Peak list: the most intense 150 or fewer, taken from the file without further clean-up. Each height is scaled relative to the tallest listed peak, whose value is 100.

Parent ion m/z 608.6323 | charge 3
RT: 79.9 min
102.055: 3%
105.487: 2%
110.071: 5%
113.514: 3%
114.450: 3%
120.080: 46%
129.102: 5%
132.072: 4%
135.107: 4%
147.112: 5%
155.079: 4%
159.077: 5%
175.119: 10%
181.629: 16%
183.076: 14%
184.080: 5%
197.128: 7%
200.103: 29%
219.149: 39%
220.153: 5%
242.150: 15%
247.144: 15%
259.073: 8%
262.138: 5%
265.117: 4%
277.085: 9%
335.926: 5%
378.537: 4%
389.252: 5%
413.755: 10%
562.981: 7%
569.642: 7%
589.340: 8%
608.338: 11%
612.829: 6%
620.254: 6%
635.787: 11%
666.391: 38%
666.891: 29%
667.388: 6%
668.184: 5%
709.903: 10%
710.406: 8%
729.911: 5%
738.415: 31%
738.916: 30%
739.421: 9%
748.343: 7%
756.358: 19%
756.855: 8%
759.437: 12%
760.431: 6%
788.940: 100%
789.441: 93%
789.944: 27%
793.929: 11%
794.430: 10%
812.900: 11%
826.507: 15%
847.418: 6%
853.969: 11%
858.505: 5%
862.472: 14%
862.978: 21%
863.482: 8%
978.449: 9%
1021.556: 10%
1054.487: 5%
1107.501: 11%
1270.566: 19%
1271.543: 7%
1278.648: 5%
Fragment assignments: 147.112 (y(1)), 262.138 (y(2)), 620.254 (y(5)), 748.343 (y(6)), 847.418 (y(7)), 978.449 (y(8)), 1107.501 (y(9)), 1270.566 (y(10)), 635.787 (y(10)²⁺), 756.358 (y(13)²⁺), 812.900 (y(14)²⁺), 200.103 (b(2)), 129.102 (y(1)-H2O), 183.076 (b(2)-NH3), 242.150 (int(IGA)), 102.055 (imm. E), 756.855 (y(13)²⁺ isotope)
Match: AQIGAIYEMVKDNEDK - secure, 99%
PTMs: none | Theoretical neutral mass: 1822.8771 Da | Precursor mass error: -1.1 ppm | Share of listed intensity explained: 19% | Bonds covered: 10 of 15 | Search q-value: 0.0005 | Observed mass: 1822.875 Da | Residues the ladder does not order: A1-Q2, G4-I6, D12-E14

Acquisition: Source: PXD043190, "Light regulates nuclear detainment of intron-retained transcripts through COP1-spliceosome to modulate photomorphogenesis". The sample was obtained from Arabidopsis thaliana. Recorded for this sample: genotype: DCS3 overexpression (HA tag); treatment: immunoprecipitation bait DCS3 (HA tag). enzyme=trypsin. Spectra from Orbitrap Fusion, fragmentation method HCD.